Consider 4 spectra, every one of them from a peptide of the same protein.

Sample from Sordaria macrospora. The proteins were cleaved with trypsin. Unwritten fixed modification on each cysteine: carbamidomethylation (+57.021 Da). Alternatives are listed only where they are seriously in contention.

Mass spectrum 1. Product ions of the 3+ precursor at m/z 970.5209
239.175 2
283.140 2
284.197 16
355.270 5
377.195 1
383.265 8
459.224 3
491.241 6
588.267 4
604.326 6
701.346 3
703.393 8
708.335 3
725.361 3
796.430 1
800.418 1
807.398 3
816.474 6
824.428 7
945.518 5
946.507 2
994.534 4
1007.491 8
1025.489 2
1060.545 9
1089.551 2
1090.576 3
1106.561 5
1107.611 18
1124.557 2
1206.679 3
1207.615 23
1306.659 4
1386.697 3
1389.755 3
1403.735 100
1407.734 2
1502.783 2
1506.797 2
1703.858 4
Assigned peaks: internal PQG at 283.140, b3 at 284.197, a4 at 355.270, y3 at 377.195, b4 at 383.265, internal PVFD at 459.224, y4 at 491.241, internal PVFDE at 588.267, y5 at 604.326, internal PVFDEI at 701.346, y6 at 703.393, y7 at 816.474, y8 at 945.518, b11 at 994.534, y9 at 1060.545, b12-NH3 at 1090.576, b12 at 1107.611, b13 at 1206.679, y10 at 1207.615, y11 at 1306.659, y12-NH3 at 1386.697, b16-H2O at 1389.755, y12 at 1403.735, b16 at 1407.734, y13 at 1502.783, y16 at 1703.858
Peptide: LAVVPQGGNTGLVGGSVPVFDEIVLNMAR (0.99)

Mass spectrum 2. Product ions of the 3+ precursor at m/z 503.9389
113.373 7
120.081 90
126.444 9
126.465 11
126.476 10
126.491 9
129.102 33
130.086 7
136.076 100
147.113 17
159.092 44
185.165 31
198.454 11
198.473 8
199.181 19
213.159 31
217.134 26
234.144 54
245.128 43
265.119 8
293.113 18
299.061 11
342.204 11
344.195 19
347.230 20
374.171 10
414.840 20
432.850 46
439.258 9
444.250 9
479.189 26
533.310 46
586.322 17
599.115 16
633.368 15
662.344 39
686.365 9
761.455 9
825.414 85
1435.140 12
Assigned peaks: imm(F) at 120.081, y1-H2O at 129.102, y1-NH3 at 130.086, imm(Y) at 136.076, y1 at 147.113, imm(W) at 159.092, a2 at 185.165, b2 at 213.159, internal PF-CO at 217.134, y2 at 234.144, internal PF at 245.128, internal YE-CO at 265.119, internal YE at 293.113, b3 at 342.204, internal PFV at 344.195, y3 at 347.230, internal EPF at 374.171, b4 at 439.258, internal YEW at 479.189, y4 at 533.310, b5 at 586.322, y5 at 662.344, y6 at 825.414
Peptide: VLEPFVYEWISK (0.99)

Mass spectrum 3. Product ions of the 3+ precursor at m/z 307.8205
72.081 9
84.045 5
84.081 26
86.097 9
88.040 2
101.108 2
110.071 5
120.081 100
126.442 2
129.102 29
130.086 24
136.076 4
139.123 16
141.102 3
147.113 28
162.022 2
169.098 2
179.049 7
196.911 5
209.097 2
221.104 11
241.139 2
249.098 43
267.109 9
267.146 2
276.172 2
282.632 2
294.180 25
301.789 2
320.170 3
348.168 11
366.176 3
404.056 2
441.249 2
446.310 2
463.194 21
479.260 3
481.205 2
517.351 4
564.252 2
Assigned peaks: imm(V) at 72.081, imm(E-H2O) at 84.045, imm(K-NH3) at 84.081, imm(D) at 88.040, imm(K) at 101.108, imm(H) at 110.071, imm(F) at 120.081, y1-H2O at 129.102, y1-NH3 at 130.086, y1 at 147.113, b2-H2O at 249.098, b2 at 267.109, y2-H2O at 276.172, y2 at 294.180, b3-H2O at 348.168, b3 at 366.176, y3 at 441.249, b4-H2O at 463.194, b4 at 481.205
Peptide: EHVDFFK (0.99)

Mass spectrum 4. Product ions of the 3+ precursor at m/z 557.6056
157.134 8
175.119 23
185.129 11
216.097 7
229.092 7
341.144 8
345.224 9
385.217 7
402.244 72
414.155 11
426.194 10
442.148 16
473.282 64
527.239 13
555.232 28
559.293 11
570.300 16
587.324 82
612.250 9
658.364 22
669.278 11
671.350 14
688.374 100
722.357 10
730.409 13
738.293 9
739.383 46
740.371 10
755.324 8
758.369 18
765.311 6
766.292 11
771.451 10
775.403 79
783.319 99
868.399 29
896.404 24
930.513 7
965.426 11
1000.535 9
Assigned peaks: y1 at 175.119, internal TN at 216.097, internal GGN at 229.092, y3 at 345.224, y4-NH3 at 385.217, y4 at 402.244, a4 at 414.155, b4 at 442.148, y5 at 473.282, a5 at 527.239, b5 at 555.232, y6-NH3 at 570.300, y6 at 587.324, b6 at 612.250, b7 at 669.278, y7-NH3 at 671.350, y7 at 688.374, a8 at 755.324, y8-NH3 at 758.369, b8-H2O at 765.311, b8-NH3 at 766.292, y8 at 775.403, b8 at 783.319, b9 at 896.404, b10-H2O at 965.426
Peptide: GSCHIGGNLSTNAGGLR (0.99)

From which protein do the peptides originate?
D-lactate dehydrogenase (cytochrome) (SMACR_02202, A0A8S8ZRL6).

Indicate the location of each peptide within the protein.
EHVDFFK (80-86), LAVVPQGGNTGLVGGSVPVFDEIVLNMAR (147-175), GSCHIGGNLSTNAGGLR (219-235), VLEPFVYEWISK (490-501).

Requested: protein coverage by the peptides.
In residues: 65 of 543, or 12%.